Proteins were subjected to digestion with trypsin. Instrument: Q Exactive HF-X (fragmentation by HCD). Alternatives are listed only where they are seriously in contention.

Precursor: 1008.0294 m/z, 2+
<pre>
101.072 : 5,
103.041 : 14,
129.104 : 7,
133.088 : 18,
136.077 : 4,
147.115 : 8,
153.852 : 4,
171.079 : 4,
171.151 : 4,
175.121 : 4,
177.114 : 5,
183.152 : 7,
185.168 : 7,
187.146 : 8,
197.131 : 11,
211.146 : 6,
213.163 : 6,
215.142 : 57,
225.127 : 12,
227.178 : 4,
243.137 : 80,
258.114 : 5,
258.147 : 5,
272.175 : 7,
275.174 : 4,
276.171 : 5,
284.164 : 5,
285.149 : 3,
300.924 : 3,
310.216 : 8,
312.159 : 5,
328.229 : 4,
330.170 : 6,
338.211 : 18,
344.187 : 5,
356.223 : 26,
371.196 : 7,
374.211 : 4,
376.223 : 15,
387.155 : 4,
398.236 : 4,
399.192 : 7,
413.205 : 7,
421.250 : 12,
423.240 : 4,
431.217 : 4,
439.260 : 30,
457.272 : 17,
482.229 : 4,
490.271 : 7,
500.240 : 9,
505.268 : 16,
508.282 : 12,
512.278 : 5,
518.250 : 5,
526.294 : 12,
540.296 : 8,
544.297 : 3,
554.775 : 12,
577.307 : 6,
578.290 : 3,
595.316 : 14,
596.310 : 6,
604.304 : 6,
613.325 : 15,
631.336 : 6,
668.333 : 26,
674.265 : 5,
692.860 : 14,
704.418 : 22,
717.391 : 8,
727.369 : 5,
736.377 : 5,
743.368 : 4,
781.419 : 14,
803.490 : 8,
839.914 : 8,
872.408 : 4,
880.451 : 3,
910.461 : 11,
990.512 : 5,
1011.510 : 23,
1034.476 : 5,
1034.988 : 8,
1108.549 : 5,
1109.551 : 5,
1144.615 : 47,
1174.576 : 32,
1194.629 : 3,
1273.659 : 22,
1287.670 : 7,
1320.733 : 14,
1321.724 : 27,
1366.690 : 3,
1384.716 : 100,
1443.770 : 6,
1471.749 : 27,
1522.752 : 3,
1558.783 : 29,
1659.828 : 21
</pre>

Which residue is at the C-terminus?
Residue: lysine (K).

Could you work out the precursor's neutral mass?
2014.044 Da = 2 × (m/z − 1.00728).

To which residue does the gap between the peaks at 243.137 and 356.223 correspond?
Observed difference: 113.086. Matching residue: leucine or isoleucine (L/I). Residue mass: 113.084.

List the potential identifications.
1. ELLTSSPIYTEIYETQK (prob. 99%)

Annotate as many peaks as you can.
{"imm. Q": 101.072, "y1-18": 129.104, "imm. Y": 136.077, "y1": 147.115, "int. PI-28": 183.152, "int. PI": 211.146, "a2": 215.142, "b2-18": 225.127, "int. LL": 227.178, "b2": 243.137, "y2-17": 258.147, "y2": 275.174, "a3": 328.229, "b3-18": 338.211, "int. TEI": 344.187, "b3": 356.223, "int. PIY": 374.211, "y3": 376.223, "b4-18": 439.260, "b4": 457.272, "y4": 505.268, "b5-18": 526.294, "int. PIYTE": 604.304, "b6-18": 613.325, "b6": 631.336, "y5": 668.333, "y11(2+)": 692.860, "int. PIYTEI": 717.391, "y12-18(2+)": 727.369, "y12(2+)": 736.377, "y6": 781.419, "y7": 910.461, "y8": 1011.510, "y9": 1174.576, "y10": 1287.670, "y11": 1384.716, "y12": 1471.749, "y13": 1558.783, "y14": 1659.828}